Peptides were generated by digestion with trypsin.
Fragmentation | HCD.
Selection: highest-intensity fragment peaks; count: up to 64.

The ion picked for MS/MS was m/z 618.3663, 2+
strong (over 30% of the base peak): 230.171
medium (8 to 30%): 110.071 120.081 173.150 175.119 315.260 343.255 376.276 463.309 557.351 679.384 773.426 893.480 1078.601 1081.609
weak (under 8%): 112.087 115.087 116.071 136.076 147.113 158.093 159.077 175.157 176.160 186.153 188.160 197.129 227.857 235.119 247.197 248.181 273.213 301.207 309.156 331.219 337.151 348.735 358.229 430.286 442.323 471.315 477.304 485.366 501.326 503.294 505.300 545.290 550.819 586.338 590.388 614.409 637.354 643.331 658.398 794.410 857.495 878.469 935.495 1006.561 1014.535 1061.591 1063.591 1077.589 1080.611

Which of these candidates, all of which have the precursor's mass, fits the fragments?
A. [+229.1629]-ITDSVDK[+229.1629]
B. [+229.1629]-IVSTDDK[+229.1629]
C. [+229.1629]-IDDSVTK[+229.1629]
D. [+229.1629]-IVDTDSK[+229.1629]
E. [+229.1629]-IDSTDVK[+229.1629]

Option D: [+229.1629]-IVDTDSK[+229.1629]. Compare the matched b and y ions: 3 for A, 5 for B, 3 for C, 10 for D and 3 for E.

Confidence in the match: confident
Annotation:
230.17  whole tag
315.26  a1
343.26  b1
376.28  y1
442.32  b2
463.31  y2
557.35  b3
658.40  b4
679.38  y4
773.43  b5
794.41  y5
893.48  y6